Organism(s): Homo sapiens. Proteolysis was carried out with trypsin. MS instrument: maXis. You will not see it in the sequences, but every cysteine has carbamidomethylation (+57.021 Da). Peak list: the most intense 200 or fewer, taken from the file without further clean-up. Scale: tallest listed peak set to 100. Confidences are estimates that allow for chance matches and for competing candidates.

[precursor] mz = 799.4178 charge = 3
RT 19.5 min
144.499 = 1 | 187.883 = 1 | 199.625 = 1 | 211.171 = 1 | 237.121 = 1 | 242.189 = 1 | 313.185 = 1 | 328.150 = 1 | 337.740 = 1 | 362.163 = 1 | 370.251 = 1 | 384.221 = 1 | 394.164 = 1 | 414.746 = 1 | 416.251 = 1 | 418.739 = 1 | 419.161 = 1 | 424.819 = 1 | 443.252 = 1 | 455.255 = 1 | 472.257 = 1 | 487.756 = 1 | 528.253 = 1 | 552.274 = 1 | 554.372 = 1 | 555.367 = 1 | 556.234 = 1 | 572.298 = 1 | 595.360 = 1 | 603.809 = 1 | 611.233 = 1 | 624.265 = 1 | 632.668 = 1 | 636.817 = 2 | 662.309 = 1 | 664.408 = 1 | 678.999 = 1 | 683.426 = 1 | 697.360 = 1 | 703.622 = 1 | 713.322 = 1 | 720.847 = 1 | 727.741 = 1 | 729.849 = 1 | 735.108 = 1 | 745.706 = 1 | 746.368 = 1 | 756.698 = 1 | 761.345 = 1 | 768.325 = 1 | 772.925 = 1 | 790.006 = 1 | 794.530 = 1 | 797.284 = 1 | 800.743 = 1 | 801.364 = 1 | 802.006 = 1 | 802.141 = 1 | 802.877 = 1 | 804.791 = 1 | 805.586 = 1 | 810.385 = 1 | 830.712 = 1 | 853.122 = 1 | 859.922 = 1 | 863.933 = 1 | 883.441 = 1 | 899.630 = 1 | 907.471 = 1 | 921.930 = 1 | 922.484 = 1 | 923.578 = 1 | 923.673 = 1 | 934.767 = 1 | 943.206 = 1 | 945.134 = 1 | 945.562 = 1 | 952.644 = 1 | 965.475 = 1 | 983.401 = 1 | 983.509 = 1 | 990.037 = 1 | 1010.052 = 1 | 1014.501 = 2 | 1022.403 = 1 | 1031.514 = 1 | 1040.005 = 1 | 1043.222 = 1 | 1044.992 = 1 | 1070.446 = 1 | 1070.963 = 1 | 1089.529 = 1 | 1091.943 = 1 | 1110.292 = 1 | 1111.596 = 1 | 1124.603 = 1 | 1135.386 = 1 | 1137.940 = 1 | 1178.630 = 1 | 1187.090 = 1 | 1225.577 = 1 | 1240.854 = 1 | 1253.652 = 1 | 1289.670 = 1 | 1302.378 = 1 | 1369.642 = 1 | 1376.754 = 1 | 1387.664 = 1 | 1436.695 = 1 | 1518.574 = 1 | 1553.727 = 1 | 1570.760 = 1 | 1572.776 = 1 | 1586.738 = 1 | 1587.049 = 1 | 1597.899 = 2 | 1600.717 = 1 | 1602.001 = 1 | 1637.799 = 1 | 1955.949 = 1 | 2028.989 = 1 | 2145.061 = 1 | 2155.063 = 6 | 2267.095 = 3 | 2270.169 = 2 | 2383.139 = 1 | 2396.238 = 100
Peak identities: b2 at 242.189, b3 at 370.251, y7²⁺ at 414.746, y8²⁺ at 472.257, b5 at 554.372, y10²⁺ at 572.298, y11²⁺ at 636.817, b6-H2O at 664.408, y13-H2O²⁺ at 720.847, y13²⁺ at 729.849, y16²⁺ at 921.930, b10 at 1124.603, b11 at 1253.652, y12-H2O at 1369.642, y12 at 1387.664, b13-NH3 at 1436.695, y14 at 1586.738, y17 at 1955.949, y19 at 2155.063, parent at 2396.238
Possible identities:
1. KIQALQQQADEAEDRAQGLQR - 0.60